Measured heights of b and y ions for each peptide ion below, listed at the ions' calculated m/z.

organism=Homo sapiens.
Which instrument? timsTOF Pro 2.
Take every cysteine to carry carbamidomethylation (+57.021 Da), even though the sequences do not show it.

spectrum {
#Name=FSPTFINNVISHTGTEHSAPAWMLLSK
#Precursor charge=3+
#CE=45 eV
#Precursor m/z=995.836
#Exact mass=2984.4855
│ mass │ I(rel) │ ion │
│ 347.229 │ 476 │ y3 │
│ 433.208 │ 640 │ b4 │
│ 460.313 │ 518 │ y4 │
│ 473.265 │ 1000 │ y8++ │
│ 580.277 │ 774 │ b5 │
│ 591.353 │ 799 │ y5 │
│ 693.361 │ 415 │ b6 │
│ 777.433 │ 542 │ y6 │
│ 807.404 │ 451 │ b7 │
│ 814.909 │ 482 │ y15++ │
│ 848.470 │ 652 │ y7 │
│ 873.428 │ 73 │ b16++ │
│ 921.446 │ 317 │ b8 │
│ 926.954 │ 799 │ y17++ │
│ 945.523 │ 250 │ y8 │
│ 983.496 │ 659 │ y18++ │
│ 1020.992 │ 762 │ b19++ │
│ 1033.030 │ 165 │ y19++ │
│ 1103.592 │ 348 │ y10 │
│ 1147.073 │ 616 │ y21++ │
│ 1198.077 │ 561 │ b22++ │
│ 1203.615 │ 463 │ y22++ │
│ 1277.150 │ 549 │ y23++ │
│ 1376.200 │ 951 │ y25++ │
│ 1376.681 │ 567 │ b25++ │
│ 1527.762 │ 165 │ y14 │
}

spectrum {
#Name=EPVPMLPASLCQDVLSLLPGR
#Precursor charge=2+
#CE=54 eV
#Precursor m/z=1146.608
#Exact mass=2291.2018
│ mass │ I(rel) │ ion │
│ 329.193 │ 1000 │ y3 │
│ 442.277 │ 497 │ y4 │
│ 554.264 │ 843 │ b5 │
│ 555.361 │ 679 │ y5 │
│ 642.393 │ 352 │ y6 │
│ 667.348 │ 352 │ b6 │
│ 755.477 │ 377 │ y7 │
│ 854.546 │ 189 │ y8 │
│ 969.573 │ 459 │ y9 │
│ 1097.631 │ 623 │ y10 │
│ 1625.868 │ 547 │ y15 │
}

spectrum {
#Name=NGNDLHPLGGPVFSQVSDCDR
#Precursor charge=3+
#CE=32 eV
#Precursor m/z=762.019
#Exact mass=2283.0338
│ mass │ I(rel) │ ion │
│ 326.146 │ 254 │ b6++ │
│ 450.177 │ 351 │ y3 │
│ 557.235 │ 288 │ y9++ │
│ 565.203 │ 234 │ y4 │
│ 652.236 │ 1000 │ y5 │
│ 655.296 │ 438 │ y11++ │
│ 751.304 │ 281 │ y6 │
│ 879.362 │ 358 │ y7 │
│ 966.395 │ 157 │ y8 │
│ 1113.463 │ 231 │ y9 │
}

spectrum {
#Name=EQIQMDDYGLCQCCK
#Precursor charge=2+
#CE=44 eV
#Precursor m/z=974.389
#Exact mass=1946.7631
│ mass │ I(rel) │ ion │
│ 258.108 │ 646 │ b2 │
│ 371.193 │ 333 │ b3 │
│ 467.174 │ 728 │ y3 │
│ 499.251 │ 590 │ b4 │
│ 595.233 │ 564 │ y4 │
│ 630.292 │ 133 │ b5 │
│ 745.319 │ 713 │ b6 │
│ 755.263 │ 533 │ y5 │
│ 860.345 │ 185 │ b7 │
│ 868.347 │ 302 │ y6 │
│ 925.369 │ 349 │ y7 │
│ 1023.409 │ 56 │ b8 │
│ 1080.430 │ 215 │ b9 │
│ 1088.432 │ 1000 │ y8 │
│ 1193.514 │ 308 │ b10 │
│ 1203.459 │ 369 │ y9 │
│ 1318.486 │ 436 │ y10 │
│ 1449.527 │ 256 │ y11 │
│ 1577.585 │ 313 │ y12 │
}

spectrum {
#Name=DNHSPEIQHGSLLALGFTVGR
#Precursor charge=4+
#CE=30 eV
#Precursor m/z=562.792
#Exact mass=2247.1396
│ mass │ I(rel) │ ion │
│ 232.140 │ 552 │ y2 │
│ 367.136 │ 322 │ b3 │
│ 432.257 │ 268 │ y4 │
│ 461.207 │ 289 │ b8++ │
│ 529.736 │ 624 │ b9++ │
│ 558.247 │ 469 │ b10++ │
│ 579.325 │ 1000 │ y5 │
│ 601.763 │ 611 │ b11++ │
│ 636.346 │ 648 │ y6 │
│ 658.305 │ 96 │ b12++ │
│ 680.263 │ 364 │ b6 │
│ 714.847 │ 435 │ b13++ │
│ 749.430 │ 431 │ y7 │
│ 820.468 │ 444 │ y8 │
│ 921.406 │ 155 │ b8 │
│ 1202.518 │ 109 │ b11 │
}

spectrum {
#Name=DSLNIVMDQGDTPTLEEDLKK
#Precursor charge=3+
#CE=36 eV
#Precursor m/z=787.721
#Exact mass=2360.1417
│ mass │ I(rel) │ ion │
│ 388.292 │ 657 │ y3 │
│ 430.193 │ 1000 │ b4 │
│ 503.319 │ 409 │ y4 │
│ 543.277 │ 708 │ b5 │
│ 642.346 │ 920 │ b6 │
│ 773.386 │ 547 │ b7 │
│ 860.409 │ 686 │ y15++ │
│ 909.943 │ 635 │ y16++ │
│ 966.485 │ 774 │ y17++ │
│ 975.536 │ 518 │ y8 │
│ 1072.589 │ 613 │ y9 │
│ 1080.049 │ 431 │ y19++ │
│ 1345.685 │ 350 │ y12 │
}

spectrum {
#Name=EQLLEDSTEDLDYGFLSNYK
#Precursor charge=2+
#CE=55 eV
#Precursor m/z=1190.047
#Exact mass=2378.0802
│ mass │ I(rel) │ ion │
│ 258.108 │ 658 │ b2 │
│ 371.193 │ 611 │ b3 │
│ 484.277 │ 772 │ b4 │
│ 511.251 │ 651 │ y4 │
│ 613.319 │ 530 │ b5 │
│ 624.335 │ 738 │ y5 │
│ 771.404 │ 1000 │ y6 │
│ 828.425 │ 550 │ y7 │
│ 991.488 │ 819 │ y8 │
│ 1160.495 │ 879 │ b10 │
}